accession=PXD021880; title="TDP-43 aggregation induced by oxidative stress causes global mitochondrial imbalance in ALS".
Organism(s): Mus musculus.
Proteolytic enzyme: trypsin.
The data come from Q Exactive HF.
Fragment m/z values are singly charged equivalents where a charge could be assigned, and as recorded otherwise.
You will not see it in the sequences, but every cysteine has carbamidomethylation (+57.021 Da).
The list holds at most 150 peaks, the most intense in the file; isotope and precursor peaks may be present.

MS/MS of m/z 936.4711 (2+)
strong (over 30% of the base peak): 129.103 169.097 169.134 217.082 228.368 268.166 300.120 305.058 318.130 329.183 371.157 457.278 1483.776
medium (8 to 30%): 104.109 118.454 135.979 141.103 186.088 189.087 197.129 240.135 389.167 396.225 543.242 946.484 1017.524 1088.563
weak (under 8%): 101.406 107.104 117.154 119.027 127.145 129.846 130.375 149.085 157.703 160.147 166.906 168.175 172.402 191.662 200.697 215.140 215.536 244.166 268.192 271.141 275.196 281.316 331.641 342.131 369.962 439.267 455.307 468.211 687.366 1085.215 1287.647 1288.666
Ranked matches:
1) SETAPVAQAASTATEKPAAA (prob. 99%)
Modified residues: none
Molecular formula: C78H130N22O31
Calculated mass: 1870.9272 Da
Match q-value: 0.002
Neutral mass: 1870.928 Da
Residues the ladder does not order: S1-E2, P5-V6, A7-Q8, S11-A13, T14-E15, P17-A20
Annotated peaks: 141.103 [internal-AP-CO], 169.097 [internal-AP], 169.134 [internal-PV-CO], 189.087 [a(2)], 197.129 [internal-PV], 217.082 [b(2)], 240.135 [internal-PAA], 268.166 [internal-APV], 271.141 [internal-AQA], 300.120 [b(3)-H2O], 318.130 [b(3)], 329.183 [y(4)], 371.157 [b(4)-H2O], 389.167 [b(4)], 396.225 [internal-PVAQ], 457.278 [y(5)], 468.211 [b(5)-H2O], 687.366 [y(7)], 946.484 [y(10)], 1017.524 [y(11)], 1088.563 [y(12)], 1287.647 [y(14)], 1483.776 [y(16)]